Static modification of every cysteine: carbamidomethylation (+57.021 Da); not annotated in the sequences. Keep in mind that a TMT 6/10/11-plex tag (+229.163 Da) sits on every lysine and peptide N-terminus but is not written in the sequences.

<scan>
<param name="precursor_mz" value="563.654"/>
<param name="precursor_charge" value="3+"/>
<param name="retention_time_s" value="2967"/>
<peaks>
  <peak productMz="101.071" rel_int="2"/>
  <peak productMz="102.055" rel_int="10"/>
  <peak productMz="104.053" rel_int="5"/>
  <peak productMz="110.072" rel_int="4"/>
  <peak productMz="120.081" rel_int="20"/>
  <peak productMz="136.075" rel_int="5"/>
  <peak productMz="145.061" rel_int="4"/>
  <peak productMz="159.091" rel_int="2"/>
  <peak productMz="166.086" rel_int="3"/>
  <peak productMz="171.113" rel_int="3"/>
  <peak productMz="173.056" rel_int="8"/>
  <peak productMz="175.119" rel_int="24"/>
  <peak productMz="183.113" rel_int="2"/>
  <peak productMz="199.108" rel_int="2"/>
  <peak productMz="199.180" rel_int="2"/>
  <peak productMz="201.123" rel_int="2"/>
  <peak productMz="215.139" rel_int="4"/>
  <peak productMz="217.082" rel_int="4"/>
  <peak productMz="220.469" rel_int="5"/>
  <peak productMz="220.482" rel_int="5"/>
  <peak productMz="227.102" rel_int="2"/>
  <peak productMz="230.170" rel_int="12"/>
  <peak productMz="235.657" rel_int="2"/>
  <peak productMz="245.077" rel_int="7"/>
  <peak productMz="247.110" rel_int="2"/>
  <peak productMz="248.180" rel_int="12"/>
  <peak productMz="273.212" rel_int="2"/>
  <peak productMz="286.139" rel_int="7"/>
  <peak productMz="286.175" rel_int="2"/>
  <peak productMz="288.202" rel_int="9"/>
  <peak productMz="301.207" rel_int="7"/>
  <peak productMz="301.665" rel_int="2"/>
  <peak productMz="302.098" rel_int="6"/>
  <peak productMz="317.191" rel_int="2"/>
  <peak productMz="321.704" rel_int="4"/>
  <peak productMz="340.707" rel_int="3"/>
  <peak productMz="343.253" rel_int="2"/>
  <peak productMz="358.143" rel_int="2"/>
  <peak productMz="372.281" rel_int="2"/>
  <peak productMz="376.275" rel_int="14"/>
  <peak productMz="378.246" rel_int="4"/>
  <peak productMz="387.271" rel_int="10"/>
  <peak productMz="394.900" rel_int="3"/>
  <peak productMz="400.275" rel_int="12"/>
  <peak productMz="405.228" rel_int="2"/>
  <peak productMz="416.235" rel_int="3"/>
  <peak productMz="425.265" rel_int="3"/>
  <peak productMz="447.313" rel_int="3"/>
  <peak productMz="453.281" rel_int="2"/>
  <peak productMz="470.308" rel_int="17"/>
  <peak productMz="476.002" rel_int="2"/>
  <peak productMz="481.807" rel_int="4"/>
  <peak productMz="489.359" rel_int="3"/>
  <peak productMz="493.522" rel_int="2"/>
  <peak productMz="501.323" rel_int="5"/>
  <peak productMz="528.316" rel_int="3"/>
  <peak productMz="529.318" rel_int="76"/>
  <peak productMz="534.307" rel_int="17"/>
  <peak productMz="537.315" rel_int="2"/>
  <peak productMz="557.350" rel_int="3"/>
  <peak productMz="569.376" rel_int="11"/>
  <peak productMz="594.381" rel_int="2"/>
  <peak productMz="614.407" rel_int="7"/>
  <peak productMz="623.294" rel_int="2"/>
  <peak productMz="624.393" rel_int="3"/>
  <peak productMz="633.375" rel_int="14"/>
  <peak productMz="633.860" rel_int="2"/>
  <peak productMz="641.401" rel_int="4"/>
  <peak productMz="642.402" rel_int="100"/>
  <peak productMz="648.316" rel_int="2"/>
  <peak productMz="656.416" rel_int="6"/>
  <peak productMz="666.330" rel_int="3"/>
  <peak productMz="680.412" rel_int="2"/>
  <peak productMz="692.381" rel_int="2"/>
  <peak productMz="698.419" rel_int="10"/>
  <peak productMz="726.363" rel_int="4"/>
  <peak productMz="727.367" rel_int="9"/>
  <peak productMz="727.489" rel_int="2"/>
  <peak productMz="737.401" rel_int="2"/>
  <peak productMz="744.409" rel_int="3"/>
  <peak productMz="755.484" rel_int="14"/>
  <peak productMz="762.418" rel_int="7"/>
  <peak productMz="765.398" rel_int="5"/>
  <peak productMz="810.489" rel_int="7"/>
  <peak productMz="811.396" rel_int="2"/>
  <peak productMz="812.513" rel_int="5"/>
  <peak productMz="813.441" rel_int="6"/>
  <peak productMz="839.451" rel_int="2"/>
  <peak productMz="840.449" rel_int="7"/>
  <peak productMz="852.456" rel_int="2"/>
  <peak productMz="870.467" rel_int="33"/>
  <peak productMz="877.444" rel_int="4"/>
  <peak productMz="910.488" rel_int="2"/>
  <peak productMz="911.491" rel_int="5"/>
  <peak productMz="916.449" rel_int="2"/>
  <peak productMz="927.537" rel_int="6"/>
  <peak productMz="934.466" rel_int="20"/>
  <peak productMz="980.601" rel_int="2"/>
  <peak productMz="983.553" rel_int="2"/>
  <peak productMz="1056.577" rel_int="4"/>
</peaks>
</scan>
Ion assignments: 175.119 (y1 +R), 288.202 (y2 +L), 387.271 (y3 +V), 534.307 (y4 +M(ox)), 633.375 (y5 +V), 317.191 (y5++), 762.418 (y6 +E), 877.444 (y7 +D), 934.466 (y8 +G), 301.207 (b1 +A), 400.275 (b2 +V), 529.318 (b3 +E), 642.402 (b4 +L), 755.484 (b5 +L), 812.513 (b6 +G), 927.537 (b7 +D), 1056.577 (b8 +E), 470.308 (y4-CH4SO), 569.376 (y5-CH4SO), 698.419 (y6-CH4SO), 744.409 (y6-H2O), 813.441 (y7-CH4SO), 870.467 (y8-CH4SO), 916.449 (y8-H2O), 983.553 (y9-CH4SO), 624.393 (b4-H2O), 273.212 (a1), 372.281 (a2), 501.323 (a3), 614.407 (a4), 727.489 (a5), 145.061 (internal GD-CO), 171.113 (internal LG), 173.056 (internal GD), 217.082 (internal DE-CO), 245.077 (internal DE), 247.110 (internal VM(ox)), 286.139 (internal LGD), 302.098 (internal GDE), 102.055 (immonium E), 104.053 (immonium M), 230.170 (intact tag)
Proposed sequence: AVELLGDEVM(ox)VLR [firm]
Calculated mass: 1687.9381 Da; Cleavages seen: 12 of 12; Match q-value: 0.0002; Order not fixed by the main ion series: none

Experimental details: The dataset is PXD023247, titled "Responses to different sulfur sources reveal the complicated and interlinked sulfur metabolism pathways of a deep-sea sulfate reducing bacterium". Taxonomy: Oceanidesulfovibrio marinus. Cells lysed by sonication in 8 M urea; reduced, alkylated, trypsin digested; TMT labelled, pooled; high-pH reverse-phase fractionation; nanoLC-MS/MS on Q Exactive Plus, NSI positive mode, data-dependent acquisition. Conditions of this sample: run type: fraction series; strain: CS1; material: cells. Proteins were subjected to digestion with trypsin. Peptides were fragmented with HCD and the spectra were recorded on Q Exactive Plus.